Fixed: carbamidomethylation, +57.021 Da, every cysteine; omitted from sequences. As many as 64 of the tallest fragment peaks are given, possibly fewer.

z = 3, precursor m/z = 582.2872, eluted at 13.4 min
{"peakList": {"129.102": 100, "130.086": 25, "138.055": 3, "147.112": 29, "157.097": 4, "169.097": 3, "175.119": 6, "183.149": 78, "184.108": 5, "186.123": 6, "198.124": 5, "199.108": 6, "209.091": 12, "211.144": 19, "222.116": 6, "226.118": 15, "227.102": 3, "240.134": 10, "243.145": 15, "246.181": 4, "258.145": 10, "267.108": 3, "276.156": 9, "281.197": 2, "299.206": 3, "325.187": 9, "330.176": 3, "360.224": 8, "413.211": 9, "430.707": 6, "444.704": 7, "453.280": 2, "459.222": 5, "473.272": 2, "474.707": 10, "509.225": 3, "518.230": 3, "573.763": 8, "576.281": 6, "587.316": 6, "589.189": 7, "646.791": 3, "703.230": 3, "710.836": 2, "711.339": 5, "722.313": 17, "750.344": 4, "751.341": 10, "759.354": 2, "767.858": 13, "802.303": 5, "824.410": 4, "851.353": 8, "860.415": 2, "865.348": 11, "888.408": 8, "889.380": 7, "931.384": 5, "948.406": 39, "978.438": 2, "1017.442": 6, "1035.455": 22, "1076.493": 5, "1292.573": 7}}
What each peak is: 147.11: y1, 246.18: y2, 360.22: y3, 722.31: y6, 851.35: y7, 948.41: y8, 474.71: y8++, 1076.49: y9, 1292.57: y11, 646.79: y11++, 710.84: y12++, 767.86: y13++, 824.41: y14++, 211.14: b2, 325.19: b3, 453.28: b4, 750.34: b13++, 129.10: y1-H2O, 130.09: y1-NH3, 931.38: y8-NH3, 759.35: y13-NH3++, 183.15: a2, 576.28: p-H2O+++, 199.11: internal PE-CO, 209.09: internal PE-H2O, 227.10: internal PE, 240.13: internal EK-H2O, 243.15: internal NK, 258.15: internal EK, 330.18: internal NKS, 459.22: internal NKSE, 473.27: internal KSEK, 589.19: internal PESCD, 703.23: internal PESCDN
Candidate sequences:
  PINKSEKPESCDNVK [very strong, 99%]
Modified residues: only the fixed ones; Chemical formula: C72H121N21O27S; Calculated monoisotopic mass: 1743.8461 Da; Cleavages seen: 11 of 14; Protein match: Kinesin-like protein KIF3A (Kif3a, P28741); Residues: 2-16; Species: Mus musculus; Measured neutral mass: 1743.840 Da; Order taken from the database: S5-E6, S10-D12

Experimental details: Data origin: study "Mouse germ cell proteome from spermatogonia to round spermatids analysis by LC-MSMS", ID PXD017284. Sample from Mus musculus. Conditions of this sample: material: male germ cells; time: round spermatids; fraction: fraction 1. Cleavage enzyme: trypsin. Acquired on Q Exactive HF with HCD.